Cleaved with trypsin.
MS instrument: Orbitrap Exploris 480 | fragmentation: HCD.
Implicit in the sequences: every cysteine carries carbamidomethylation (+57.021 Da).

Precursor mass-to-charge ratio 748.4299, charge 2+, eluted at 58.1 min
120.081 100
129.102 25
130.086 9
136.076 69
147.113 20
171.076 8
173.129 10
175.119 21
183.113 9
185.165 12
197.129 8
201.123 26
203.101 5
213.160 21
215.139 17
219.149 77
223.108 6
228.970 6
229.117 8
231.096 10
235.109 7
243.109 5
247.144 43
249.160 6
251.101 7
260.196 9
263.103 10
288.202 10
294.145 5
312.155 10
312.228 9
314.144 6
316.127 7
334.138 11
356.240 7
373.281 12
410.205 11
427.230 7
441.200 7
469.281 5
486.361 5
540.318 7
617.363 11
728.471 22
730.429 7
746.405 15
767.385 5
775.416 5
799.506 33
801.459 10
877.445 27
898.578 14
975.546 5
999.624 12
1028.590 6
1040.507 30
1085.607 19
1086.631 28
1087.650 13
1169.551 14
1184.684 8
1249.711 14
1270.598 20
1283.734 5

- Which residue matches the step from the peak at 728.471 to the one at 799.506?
  Observed 71.035, residue mass 71.037, matched to alanine (A).

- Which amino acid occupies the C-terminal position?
  Residue: lysine (K).

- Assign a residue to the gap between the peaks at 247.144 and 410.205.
  That is a gap of 163.061, so it matches tyrosine (Y) (residue mass 163.063).

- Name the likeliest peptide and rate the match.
  FVYSTVAGNAILIK
Match confidence: 0.99
Other possibilities: n/a

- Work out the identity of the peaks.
  147.113 y1 +K | 260.196 y2 +I | 373.281 y3 +L | 486.361 y4 +I | 728.471 y7 +GNA | 799.506 y8 +A | 898.578 y9 +V | 999.624 y10 +T | 1086.631 y11 +S | 1249.711 y12 +Y | 247.144 b2 +FV | 410.205 b3 +Y | 129.102 y1-H2O | 130.086 y1-NH3 | 219.149 a2 | 173.129 int. TV-CO | 183.113 int. TV-H2O | 201.123 int. TV | 223.108 int. YS-CO | 243.109 int. AGN | 251.101 int. YS | 314.144 int. AGNA | 120.081 immonium F | 136.076 immonium Y

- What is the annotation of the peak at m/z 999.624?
  Ion y10 is the peak at m/z 999.624: the last 10 residues (TVAGNAILIK), charge 1+.

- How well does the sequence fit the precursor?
  Against the calculated m/z of 748.4296, the error is +0.4 ppm.

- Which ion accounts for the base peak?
  The peak at m/z 120.081 is immonium F: the immonium ion of phenylalanine.

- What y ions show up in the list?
  y1, y2, y3, y4, y7, y8, y9, y10, y11 and y12.